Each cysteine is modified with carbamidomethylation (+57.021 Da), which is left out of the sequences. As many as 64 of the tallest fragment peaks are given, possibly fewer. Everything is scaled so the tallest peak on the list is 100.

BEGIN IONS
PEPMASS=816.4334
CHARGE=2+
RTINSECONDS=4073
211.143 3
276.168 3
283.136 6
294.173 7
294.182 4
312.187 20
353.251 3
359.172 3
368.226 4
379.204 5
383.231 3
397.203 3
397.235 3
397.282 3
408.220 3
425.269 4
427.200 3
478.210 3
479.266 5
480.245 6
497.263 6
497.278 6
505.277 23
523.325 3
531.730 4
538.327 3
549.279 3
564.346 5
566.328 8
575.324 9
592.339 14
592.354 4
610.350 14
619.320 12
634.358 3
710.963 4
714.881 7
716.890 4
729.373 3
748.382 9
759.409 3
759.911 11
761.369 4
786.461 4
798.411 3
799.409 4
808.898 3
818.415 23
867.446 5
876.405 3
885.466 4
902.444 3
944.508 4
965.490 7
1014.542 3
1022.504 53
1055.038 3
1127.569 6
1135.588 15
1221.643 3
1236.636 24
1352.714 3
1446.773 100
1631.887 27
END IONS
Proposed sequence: NAPLTIGFAQNPNFK
Confidence in the match: high
Mods: none
Formula: C75H114N20O21
Precursor mass error: +3.4 ppm
Intensity explained: 62%
Bonds covered: 12 of 14
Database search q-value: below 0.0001
Protein: 2-succinyl-5-enolpyruvyl-6-hydroxy-3-cyclohexene-1-carboxylate synthase (menD, A5FG67)
Position in protein: 32-46
Protein's organism: Flavobacterium johnsoniae
Observed mass: 1630.852 Da
Residues the ladder does not order: A9-Q10, F14-K15
Fragment annotation:
  211.143 PL internal
  276.168 y2-H2O
  283.136 b3
  294.182 y2
  359.172 PNF internal
  383.231 APLT internal
  408.220 y3
  479.266 b5-H2O
  480.245 b5-NH3
  497.278 b5
  505.277 y4
  592.339 b6-H2O
  610.350 b6
  619.320 y5
  714.881 y13-H2O 2+
  759.409 y14 2+
  818.415 y7
  965.490 y8
  1022.504 y9
  1127.569 b11
  1135.588 y10
  1236.636 y11
  1446.773 y13

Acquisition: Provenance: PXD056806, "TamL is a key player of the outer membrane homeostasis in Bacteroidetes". Sample species: Flavobacterium johnsoniae. Experimental condition: medium: CYE medium. Cleavage enzyme: trypsin. MS instrument: timsTOF Pro.